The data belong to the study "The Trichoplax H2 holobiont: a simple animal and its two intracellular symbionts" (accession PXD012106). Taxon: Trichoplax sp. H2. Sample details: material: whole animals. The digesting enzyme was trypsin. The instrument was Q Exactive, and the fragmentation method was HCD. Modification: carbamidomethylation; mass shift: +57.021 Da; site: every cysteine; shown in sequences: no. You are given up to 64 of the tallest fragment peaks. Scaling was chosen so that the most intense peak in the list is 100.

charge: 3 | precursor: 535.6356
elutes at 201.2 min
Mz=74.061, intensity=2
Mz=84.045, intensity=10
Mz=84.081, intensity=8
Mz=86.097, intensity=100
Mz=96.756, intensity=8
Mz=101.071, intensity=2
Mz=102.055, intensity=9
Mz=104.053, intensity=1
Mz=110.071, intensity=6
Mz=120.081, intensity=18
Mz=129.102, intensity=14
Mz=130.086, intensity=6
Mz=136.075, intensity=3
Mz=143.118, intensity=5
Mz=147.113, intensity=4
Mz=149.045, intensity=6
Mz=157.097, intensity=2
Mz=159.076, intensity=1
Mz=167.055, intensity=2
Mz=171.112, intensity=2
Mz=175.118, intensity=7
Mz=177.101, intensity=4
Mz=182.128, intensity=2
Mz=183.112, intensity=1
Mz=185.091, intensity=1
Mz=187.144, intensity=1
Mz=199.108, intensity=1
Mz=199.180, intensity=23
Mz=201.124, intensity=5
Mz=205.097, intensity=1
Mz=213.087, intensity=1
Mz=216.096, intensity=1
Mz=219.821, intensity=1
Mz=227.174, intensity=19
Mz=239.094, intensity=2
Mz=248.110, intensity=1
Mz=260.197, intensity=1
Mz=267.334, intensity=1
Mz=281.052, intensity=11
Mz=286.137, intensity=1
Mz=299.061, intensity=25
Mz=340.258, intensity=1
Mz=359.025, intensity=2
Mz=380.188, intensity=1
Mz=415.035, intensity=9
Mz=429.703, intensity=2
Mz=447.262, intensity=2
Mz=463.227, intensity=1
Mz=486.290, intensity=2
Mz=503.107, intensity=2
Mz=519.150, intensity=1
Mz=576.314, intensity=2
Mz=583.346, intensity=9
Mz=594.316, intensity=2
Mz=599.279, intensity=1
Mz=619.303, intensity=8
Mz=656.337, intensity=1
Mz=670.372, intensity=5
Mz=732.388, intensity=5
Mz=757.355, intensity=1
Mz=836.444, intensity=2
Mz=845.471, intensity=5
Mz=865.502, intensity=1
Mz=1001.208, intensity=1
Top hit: LHETIIEVSPPELK (confident)
Modified residues: none; Source protein: (S)-3-amino-2-methylpropionate transaminase (TRIADDRAFT_60215, B3S7M1); Protein positions: 150-163; Neutral mass: 1603.885 Da
Ions assigned:
y1²⁺	74.061
Imm-E-H2O	84.045
Imm-K-NH3	84.081
Imm-L/I	86.097
Imm-E	102.055
Imm-H	110.071
y1-H2O	129.102
y1-NH3	130.086
y1	147.113
y2	260.197
b3	380.188
b4-H2O	463.227
y4	486.290
b5-H2O	576.314
y5	583.346
b5	594.316
y6	670.372
b7	836.444